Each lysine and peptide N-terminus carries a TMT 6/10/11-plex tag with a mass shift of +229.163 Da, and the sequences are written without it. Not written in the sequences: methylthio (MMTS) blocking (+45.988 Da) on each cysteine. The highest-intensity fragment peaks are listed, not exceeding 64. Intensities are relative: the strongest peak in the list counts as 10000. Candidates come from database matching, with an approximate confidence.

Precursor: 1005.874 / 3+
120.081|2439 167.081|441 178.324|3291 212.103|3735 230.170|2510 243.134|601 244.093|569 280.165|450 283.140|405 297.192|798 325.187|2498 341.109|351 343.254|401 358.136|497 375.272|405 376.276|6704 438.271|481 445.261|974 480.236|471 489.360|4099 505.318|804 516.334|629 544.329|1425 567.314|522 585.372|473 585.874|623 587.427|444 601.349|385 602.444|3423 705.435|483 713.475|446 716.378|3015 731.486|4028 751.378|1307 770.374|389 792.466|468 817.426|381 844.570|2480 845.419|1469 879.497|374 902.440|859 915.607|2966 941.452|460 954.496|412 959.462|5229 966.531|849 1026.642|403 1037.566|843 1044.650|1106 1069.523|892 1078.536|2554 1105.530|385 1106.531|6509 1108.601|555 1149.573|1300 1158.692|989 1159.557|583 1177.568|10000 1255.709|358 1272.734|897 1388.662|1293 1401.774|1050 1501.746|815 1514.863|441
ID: TNVGDEGGFAPNILENNEALELLK [0.99]
PTMs: only the fixed ones
Calculated monoisotopic mass: 3014.5966 Da
Bond coverage: 21 of 23
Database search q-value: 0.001
Order taken from the database: T1-N2, P11-N12
Fragment assignments:
1177.57 b10
376.28 y1
1106.53 b9
959.46 b8
489.36 y2
731.49 y4
212.10 internal-PN
602.44 y3
716.38 b5
915.61 y6
1078.54 a9
230.17 tag ion
325.19 internal-PNI
844.57 y5
120.08 imm F
845.42 b6
544.33 b3
1149.57 a10
1388.66 b12
1044.65 y7
1401.77 y10
1158.69 y8
445.26 b2
1272.73 y9
902.44 b7
1501.75 b13
516.33 a3
243.13 internal-LE
1159.56 b10-H2O
244.09 internal-EN
567.31 internal-PNILE
358.14 internal-ENN
438.27 internal-PNIL
941.45 b8-H2O
713.48 y4-H2O
1514.86 y11
283.14 internal-APN
1026.64 y7-H2O
601.35 b4
817.43 a6
1255.71 y9-NH3

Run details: Material from Mus musculus was analysed. Sample conditions: strain: C57BL/6J; material: quadriceps muscle; extract: TiO2 phosphopeptide enrichment (acetyl-lysine flow-through); sex: male; mixed groups: young, aged, aged + Corylin, pooled reference. Cleavage enzyme: trypsin. Spectra from Orbitrap Fusion Lumos.